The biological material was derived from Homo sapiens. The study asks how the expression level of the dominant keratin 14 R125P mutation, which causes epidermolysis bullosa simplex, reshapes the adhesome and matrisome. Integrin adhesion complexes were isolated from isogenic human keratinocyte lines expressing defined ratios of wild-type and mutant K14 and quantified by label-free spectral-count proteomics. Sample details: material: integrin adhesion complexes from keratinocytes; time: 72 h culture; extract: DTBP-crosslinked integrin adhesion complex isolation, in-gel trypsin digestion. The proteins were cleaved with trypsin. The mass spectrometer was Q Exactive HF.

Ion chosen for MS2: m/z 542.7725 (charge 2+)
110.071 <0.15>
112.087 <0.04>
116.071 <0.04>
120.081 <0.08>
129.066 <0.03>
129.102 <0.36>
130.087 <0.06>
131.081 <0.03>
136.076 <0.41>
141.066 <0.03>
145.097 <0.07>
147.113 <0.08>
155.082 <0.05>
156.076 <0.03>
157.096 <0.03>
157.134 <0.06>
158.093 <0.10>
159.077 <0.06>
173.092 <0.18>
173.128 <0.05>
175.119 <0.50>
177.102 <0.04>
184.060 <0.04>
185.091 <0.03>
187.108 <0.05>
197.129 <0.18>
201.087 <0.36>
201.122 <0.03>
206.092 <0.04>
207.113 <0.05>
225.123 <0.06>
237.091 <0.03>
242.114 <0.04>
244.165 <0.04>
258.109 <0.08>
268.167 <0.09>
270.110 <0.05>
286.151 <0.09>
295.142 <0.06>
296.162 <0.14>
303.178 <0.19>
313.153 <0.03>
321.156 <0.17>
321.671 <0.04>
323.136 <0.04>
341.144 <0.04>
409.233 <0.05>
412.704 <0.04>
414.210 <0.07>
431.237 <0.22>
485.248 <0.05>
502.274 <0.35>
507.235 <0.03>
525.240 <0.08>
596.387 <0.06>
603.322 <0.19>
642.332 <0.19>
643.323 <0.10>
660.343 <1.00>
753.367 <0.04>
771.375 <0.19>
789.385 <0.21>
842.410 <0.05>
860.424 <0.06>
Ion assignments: 112.09 is R-NH3 immonium; 131.08 is int GT-CO; 141.07 is int GT-H2O; 145.10 is int TA-CO; 155.08 is int TA-H2O; 158.09 is y1-NH3; 159.08 is int GT; 173.09 is int TA; 175.12 is y1; 197.13 is a2; 201.09 is int AE; 207.11 is b2-H2O; 225.12 is b2; 258.11 is int AEG; 268.17 is a3; 286.15 is y2-NH3; 296.16 is b3; 303.18 is y2; 321.67 is y6-H2O++; 414.21 is y3-NH3; 431.24 is y3; 485.25 is y4-NH3; 502.27 is y4; 603.32 is y5; 642.33 is y6-H2O; 643.32 is y6-NH3; 660.34 is y6; 771.38 is y7-H2O; 789.39 is y7; 842.41 is y8-H2O; 860.42 is y8
Top candidate: [Gln->pyro-Glu]-QLAEGTAQQR
Confidence in the match: 99%
Not ruled out: none
Mods: cyclisation to pyroglutamate on the N-terminus | Molecular formula: C44H73N15O17 | Theoretical neutral mass: 1083.5309 Da | Share of listed intensity explained: 68% | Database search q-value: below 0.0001 | Source protein: Plectin (PLEC, Q15149) | Residues the ladder does not order: Q1-L2